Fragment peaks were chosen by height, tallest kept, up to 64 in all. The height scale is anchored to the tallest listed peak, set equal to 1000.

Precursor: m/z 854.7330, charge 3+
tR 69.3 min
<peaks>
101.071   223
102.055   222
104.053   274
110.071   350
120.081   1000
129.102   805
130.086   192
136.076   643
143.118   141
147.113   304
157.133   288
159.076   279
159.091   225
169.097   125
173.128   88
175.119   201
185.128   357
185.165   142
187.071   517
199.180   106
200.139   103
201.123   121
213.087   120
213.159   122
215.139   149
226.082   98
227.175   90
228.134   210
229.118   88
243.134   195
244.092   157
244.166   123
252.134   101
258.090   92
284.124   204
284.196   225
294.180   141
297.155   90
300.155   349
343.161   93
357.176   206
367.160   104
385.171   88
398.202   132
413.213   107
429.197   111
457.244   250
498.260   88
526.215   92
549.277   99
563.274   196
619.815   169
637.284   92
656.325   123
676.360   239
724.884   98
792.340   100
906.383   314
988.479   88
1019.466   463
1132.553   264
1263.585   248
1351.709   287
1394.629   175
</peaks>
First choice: DALENIDPATQMMILNC(cys)IYFK, 85%; anything else, 15%
Modified residues: cysteinylation on C17; Calculated mass: 2561.1674 Da; Intensity explained: 74%; Cleavages seen: 13 of 20; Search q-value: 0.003; Source protein: Heparin cofactor 2 (SERPIND1, P05546); Position in protein: 276-296; Organism: Homo sapiens; Measured neutral mass: 2561.177 Da; Residues whose order the peaks leave open: D1-A2, N5-I6, D7-Q11, C17-I18
Interpreted peaks: 120.08 [F immonium] | 129.10 [y1-H2O] | 136.08 [Y immonium] | 187.07 [b2] | 1019.47 [y7] | 185.13 [int. AL] | 300.16 [b3] | 906.38 [y6] | 147.11 [y1] | 157.13 [int. AL-CO] | 159.08 [a2] | 104.05 [M immonium] | 1132.55 [y8] | 457.24 [y3] | 1263.59 [y9] | 101.07 [Q immonium] | 102.06 [E immonium] | 228.13 [int. NI] | 357.18 [int. LEN] | 284.12 [int. DPA] | 243.13 [int. LE] | 130.09 [y1-NH3] | 1394.63 [y10] | 244.09 [int. EN] | 215.14 [int. LE-CO] | 294.18 [y2] | 398.20 [int. PATQ] | 169.10 [int. PA] | 656.33 [b6] | 201.12 [int. ID-CO] | 213.09 [int. DP] | 429.20 [b4] | 199.18 [int. IL-CO] | 200.14 [int. NI-CO] | 792.34 [y5] | 226.08 [int. EN-H2O] | 343.16 [int. NID] | 526.22 [b5-NH3] | 227.18 [int. IL] | 229.12 [int. ID] | 385.17 [int. DPAT]

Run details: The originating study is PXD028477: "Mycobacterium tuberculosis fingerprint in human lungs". Species in the dataset: Homo sapiens and Mycobacterium tuberculosis H37Rv. EBC lyophilised; 35 µg protein in 5% SDS, TCEP/chloroacetamide, S-Trap trypsin digestion; nanoLC C18 50 cm, 60 min gradient, Q Exactive HF-X DDA top12 HCD; Mascot search against human and M. tuberculosis H37Rv. Protease for the digest: trypsin. Instrument for these spectra: Q Exactive HF-X.